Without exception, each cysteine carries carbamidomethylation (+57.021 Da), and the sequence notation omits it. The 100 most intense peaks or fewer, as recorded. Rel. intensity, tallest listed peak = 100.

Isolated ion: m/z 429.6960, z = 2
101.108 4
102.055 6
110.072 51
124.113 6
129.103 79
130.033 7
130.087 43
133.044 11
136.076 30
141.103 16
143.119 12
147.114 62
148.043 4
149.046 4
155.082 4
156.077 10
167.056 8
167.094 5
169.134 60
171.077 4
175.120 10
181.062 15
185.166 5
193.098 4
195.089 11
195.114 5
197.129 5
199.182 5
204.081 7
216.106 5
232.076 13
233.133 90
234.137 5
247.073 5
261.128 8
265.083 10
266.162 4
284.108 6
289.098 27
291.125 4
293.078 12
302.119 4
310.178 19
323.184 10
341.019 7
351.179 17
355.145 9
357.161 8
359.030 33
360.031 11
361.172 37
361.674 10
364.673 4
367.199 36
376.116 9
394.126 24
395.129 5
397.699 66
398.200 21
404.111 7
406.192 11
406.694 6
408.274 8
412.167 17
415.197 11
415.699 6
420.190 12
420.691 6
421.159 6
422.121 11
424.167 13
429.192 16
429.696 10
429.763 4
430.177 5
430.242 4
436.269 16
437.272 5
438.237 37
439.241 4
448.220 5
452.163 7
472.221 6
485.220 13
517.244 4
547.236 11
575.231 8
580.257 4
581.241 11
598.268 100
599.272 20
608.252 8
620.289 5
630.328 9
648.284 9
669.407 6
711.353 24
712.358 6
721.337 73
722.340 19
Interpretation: M(+15.99)ICAGYK - 99%
Formula: C36H59N9O11S2
Calculated monoisotopic mass: 857.3775 Da
Mass error: -0.1 ppm
Bond coverage: 6 of 6
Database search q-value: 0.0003
Measured neutral mass: 857.377 Da
Identified fragments: [(598.268, "y5"), (233.133, "a2"), (129.103, "y1-18"), (397.699, "parent-64^2"), (147.114, "y1"), (130.087, "y1-17"), (438.237, "y4"), (367.199, "y3"), (136.076, "imm(Y)"), (289.098, "int. CAG"), (711.353, "y6"), (398.200, "parent-64^2 M+1"), (599.272, "y5 M+1"), (310.178, "y2"), (485.220, "b5-64"), (133.044, "imm(C(cam))"), (581.241, "y5-17"), (429.696, "parent^2"), (648.284, "b6-64"), (261.128, "b2"), (357.161, "b3-64"), (452.163, "int. CAGY"), (421.159, "b3"), (712.358, "y6 M+1"), (234.137, "a2 M+1"), (197.129, "b2-64"), (439.241, "y4 M+1"), (291.125, "y5-17^2"), (101.108, "imm(K)")]

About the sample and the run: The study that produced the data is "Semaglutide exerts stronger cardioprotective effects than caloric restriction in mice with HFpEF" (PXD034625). The sample under study is from Mus musculus. The sample: material: blood plasma. Enzyme used for proteolysis: trypsin. MS/MS fragmentation: HCD.